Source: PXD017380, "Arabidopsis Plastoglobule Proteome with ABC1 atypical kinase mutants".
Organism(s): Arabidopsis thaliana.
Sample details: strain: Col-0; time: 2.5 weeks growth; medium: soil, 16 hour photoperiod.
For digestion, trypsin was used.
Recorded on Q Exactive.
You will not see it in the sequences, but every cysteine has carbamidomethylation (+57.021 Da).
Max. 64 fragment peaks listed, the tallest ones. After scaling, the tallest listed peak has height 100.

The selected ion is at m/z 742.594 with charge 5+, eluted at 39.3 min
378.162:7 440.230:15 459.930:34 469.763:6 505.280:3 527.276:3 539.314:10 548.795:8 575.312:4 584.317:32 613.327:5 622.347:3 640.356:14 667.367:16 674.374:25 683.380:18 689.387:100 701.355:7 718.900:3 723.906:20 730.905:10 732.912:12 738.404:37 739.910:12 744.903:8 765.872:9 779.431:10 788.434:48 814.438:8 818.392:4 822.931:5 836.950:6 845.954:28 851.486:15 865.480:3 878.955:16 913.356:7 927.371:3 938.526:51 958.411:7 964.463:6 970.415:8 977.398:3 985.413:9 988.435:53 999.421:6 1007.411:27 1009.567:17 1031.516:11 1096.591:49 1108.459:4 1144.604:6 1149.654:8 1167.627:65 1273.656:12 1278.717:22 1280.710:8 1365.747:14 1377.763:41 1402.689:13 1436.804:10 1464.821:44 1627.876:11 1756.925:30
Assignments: 440.230 y4, 459.930 y14^3, 469.763 y9^2, 505.280 y10^2, 539.314 y5, 548.795 y11^2, 575.312 y12-H2O^2, 584.317 y12^2, 613.327 b5, 667.367 y6, 674.374 b12-H2O^2, 683.380 b12^2, 689.387 y14^2, 723.906 b13-H2O^2, 730.905 y15-H2O^2, 732.912 b13^2, 738.404 y7, 739.910 y15^2, 779.431 y16-H2O^2, 788.434 y16^2, 814.438 b14^2, 836.950 y17-H2O^2, 845.954 y17^2, 851.486 y8, 878.955 b15^2, 938.526 y9, 1009.567 y10, 1096.591 y11, 1149.654 b10, 1167.627 y12, 1278.717 b11, 1280.710 y13, 1365.747 b12, 1377.763 y14, 1464.821 b13, 1627.876 b14, 1756.925 b15
Peptide: ILQEELGRPIESVYEYVDPTPIASASIAQVHGAR (near certain, 99%)
Theoretical neutral mass: 3707.9159 Da; Explained intensity: 77%; Bonds covered: 21 of 33; Measured neutral mass: 3707.934 Da